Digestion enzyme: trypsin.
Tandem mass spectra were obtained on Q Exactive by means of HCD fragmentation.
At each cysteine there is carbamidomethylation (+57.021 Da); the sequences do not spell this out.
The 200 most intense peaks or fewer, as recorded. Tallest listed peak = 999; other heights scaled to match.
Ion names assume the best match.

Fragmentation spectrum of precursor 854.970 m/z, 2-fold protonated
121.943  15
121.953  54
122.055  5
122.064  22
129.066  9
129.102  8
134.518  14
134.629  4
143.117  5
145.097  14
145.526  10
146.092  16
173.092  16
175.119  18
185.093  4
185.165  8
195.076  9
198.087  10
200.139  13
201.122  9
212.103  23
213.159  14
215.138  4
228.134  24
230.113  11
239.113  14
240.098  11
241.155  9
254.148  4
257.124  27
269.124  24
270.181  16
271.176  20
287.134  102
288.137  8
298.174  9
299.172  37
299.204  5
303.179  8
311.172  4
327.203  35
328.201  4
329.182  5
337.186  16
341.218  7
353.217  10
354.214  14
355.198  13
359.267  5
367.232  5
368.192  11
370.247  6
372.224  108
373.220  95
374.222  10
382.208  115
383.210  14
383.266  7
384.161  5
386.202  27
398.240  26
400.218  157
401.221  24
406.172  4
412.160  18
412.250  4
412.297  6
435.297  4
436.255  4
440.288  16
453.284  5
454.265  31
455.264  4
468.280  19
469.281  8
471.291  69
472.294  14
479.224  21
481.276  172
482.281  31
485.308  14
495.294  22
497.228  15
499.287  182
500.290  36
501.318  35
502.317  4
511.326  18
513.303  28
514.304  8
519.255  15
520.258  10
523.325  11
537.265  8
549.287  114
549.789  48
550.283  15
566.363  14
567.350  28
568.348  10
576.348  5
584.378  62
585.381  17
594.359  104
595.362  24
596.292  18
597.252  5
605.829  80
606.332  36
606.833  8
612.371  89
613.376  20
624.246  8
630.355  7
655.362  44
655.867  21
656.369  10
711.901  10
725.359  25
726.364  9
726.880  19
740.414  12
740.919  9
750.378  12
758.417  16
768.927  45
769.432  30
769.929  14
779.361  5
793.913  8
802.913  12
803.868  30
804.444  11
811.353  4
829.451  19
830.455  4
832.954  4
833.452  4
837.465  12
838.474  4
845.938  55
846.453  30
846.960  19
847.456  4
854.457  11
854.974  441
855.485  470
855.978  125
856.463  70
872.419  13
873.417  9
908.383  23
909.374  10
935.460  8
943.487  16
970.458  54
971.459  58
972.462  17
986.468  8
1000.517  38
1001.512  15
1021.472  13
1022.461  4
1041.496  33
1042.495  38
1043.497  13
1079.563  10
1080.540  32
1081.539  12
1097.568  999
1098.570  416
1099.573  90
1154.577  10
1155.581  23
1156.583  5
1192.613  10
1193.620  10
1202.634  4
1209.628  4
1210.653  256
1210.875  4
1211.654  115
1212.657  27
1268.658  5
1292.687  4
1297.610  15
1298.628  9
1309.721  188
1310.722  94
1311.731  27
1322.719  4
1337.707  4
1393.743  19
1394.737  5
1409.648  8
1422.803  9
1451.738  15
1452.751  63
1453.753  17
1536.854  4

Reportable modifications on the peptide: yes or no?
Nope.

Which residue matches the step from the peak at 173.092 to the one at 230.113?
The residue matching the gap of 57.021 is glycine (G), residue mass 57.021.

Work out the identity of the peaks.
175.119 (y1 +R), 373.220 (y3 +PT), 501.318 (y4 +K), 630.355 (y5 +E), 758.417 (y6 +Q), 829.451 (y7 +A), 943.487 (y8 +N), 1000.517 (y9 +G), 1097.568 (y10 +P), 549.287 (y10(2+)), 1210.653 (y11 +L), 605.829 (y11(2+)), 1309.721 (y12 +V), 655.362 (y12(2+)), 1422.803 (y13 +I), 711.901 (y13(2+)), 740.414 (y14(2+) +G), 1536.854 (y15 +G), 768.927 (y15(2+)), 804.444 (y16(2+) +A), 173.092 (b2 +TA), 230.113 (b3 +G), 287.134 (b4 +G), 400.218 (b5 +I), 499.287 (b6 +V), 612.371 (b7 +L), 1080.540 (y10-NH3), 1193.620 (y11-NH3), 1292.687 (y12-NH3), 212.103 (b3-H2O), 269.124 (b4-H2O), 382.208 (b5-H2O), 481.276 (b6-H2O), 594.359 (b7-H2O), 145.097 (a2), 372.224 (a5), 471.291 (a6), 584.378 (a7), 846.453 (parent-NH3(2+)), 854.974 (parent(2+)), 129.066 (internal AG), 185.165 (internal IV-CO), 213.159 (internal IV), 228.134 (internal GGI), 270.181 (internal GIV), 299.172 (internal AGGI), 327.203 (internal KPT), 337.186 (internal EKP-H2O), 355.198 (internal EKP), 367.232 (internal VLPG), 368.192 (internal QEK-H2O), 383.266 (internal GIVL), 386.202 (internal QEK), 288.137 (b4 M+1), 374.222 (y3 M+1), 383.210 (b5-H2O M+1), 401.221 (b5 M+1), 472.294 (a6 M+1), 482.281 (b6-H2O M+1), 500.290 (b6 M+1), 502.317 (y4 M+1), 549.789 (y10(2+) M+1), 585.381 (a7 M+1), 595.362 (b7-H2O M+1), 606.332 (y11(2+) M+1), 606.833 (y11(2+) M+2), 613.376 (b7 M+1), 655.867 (y12(2+) M+1), 656.369 (y12(2+) M+2), 740.919 (y14(2+) M+1), 769.432 (y15(2+) M+1), 769.929 (y15(2+) M+2), 830.455 (y7 M+1), 846.960 (parent-NH3(2+) M+1), 847.456 (parent-NH3(2+) M+2), 1001.512 (y9 M+1), 1081.539 (y10-NH3 M+1), 1098.570 (y10 M+1), 1099.573 (y10 M+2), 1211.654 (y11 M+1), 1212.657 (y11 M+2), 1310.722 (y12 M+1), 1311.731 (y12 M+2)

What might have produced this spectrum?
TAGGIVLPGNAQEKPTR
Posterior probability: 99%

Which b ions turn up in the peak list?
b2, b3, b4, b5, b6 and b7.

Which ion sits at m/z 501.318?
At m/z 501.318: y4, corresponding to the last 4 residues (KPTR), charge 1+.

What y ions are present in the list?
y1, y3, y4, y5, y6, y7, y8, y9, y10, y11, y12, y13, y14, y15 and y16.

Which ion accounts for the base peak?
At m/z 1097.568 the ion is y10, which denotes the last 10 residues (PGNAQEKPTR), charge 1+.